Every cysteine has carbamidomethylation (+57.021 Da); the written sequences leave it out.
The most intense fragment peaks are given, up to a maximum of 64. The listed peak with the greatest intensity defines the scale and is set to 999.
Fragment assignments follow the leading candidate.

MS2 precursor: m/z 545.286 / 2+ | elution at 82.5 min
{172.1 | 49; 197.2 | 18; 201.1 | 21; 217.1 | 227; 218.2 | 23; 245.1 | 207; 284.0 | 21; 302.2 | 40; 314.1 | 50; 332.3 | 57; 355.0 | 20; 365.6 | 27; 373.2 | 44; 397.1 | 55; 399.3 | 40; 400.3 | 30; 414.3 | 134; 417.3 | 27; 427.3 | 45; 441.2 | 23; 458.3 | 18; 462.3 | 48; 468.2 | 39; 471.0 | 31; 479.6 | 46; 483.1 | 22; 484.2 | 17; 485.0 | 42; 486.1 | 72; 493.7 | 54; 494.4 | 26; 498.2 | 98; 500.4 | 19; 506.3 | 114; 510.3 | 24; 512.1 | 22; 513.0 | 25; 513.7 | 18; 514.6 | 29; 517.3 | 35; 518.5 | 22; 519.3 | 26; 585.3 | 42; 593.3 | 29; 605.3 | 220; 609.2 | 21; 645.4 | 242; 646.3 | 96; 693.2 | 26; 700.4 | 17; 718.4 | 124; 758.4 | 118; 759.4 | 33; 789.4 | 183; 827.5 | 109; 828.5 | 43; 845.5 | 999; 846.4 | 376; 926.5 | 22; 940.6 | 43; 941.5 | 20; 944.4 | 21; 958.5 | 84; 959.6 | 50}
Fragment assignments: y_3 +SYK (397.1), y_4 +T (498.2), y_5 +F (645.4), y_6 +L (758.4), y_7 +S (845.5), y_8 +L (958.5), b_2 +ML (245.1), b_3 +S (332.3), y_7-H2O (827.5), y_7-H2O^2+ (414.3), y_8-H2O (940.6), b_3-H2O (314.1), b_4-H2O (427.3), a_2 (217.1), a_4 (417.3), y_5 iso1 (646.3), y_6 iso1 (759.4), y_7 iso1 (846.4), y_8 iso1 (959.6)
Candidate: MLSLFTSYK
Estimated probability: 99%
Next best: -
PTMs: none | Calculated monoisotopic mass: 1088.5576 Da | Intensity explained: 62% | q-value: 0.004 | From protein: Ascorbate-specific PTS system EIIC component (sgaT, Q600R6) | Protein's organism: Mesomycoplasma hyopneumoniae | Measured neutral mass: 1088.557 Da | Residues the ladder does not order: S7-K9

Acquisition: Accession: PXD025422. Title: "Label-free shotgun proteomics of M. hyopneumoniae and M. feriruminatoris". Organisms in this study: Mesomycoplasma hyopneumoniae 232 and Mycoplasma feriruminatoris. Proteins were cut into peptides with trypsin. Acquired on LTQ Orbitrap Velos with CID. Fragment tolerance: 0.5 m/z.